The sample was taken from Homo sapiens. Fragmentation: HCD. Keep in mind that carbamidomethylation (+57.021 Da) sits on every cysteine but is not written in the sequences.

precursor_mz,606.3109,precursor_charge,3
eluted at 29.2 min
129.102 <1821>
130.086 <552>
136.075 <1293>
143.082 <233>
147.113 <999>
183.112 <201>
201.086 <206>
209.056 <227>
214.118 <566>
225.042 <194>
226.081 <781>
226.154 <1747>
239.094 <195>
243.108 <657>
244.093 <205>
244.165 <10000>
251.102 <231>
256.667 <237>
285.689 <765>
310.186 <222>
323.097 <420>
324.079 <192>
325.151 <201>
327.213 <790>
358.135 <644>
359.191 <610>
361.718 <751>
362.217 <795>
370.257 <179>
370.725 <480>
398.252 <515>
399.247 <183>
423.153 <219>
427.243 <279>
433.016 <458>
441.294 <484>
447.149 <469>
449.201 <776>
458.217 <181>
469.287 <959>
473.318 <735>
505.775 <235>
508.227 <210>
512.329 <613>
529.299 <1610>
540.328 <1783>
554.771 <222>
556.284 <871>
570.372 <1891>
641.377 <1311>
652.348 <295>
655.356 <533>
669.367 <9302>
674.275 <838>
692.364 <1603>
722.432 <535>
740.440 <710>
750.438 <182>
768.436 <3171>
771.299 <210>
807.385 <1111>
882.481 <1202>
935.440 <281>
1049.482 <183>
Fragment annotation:
244.165	y2
669.367	b6
768.436	b7
129.102	y1-H2O
540.328	b5
226.154	y2-H2O
529.299	y5
692.364	y6
641.377	a6
136.075	Y immonium
882.481	b8
807.385	y7
147.113	y1
469.287	b4
327.213	b2
449.201	int. DYGL
740.440	a7
243.108	int. NQ
358.135	int. NQD
512.329	a5
359.191	y3
214.118	int. VN
130.086	y1-NH3
398.252	b3
441.294	a4
652.348	b6-NH3
935.440	y8
505.775	b9^2
143.082	int. AA
554.771	b10-NH3^2
310.186	b2-NH3
201.086	int. AE
244.093	int. QD
1049.482	y9
750.438	b7-H2O
370.257	a3
ID: [Acetyl]-KRAAAEVNQDYGLDPK
Est. probability: 0.98
Other possibilities: none close
Modifications: acetylation on the N-terminus; Precursor mass error: -0.4 ppm; Bond coverage: 13 of 15; Observed mass: 1815.911 Da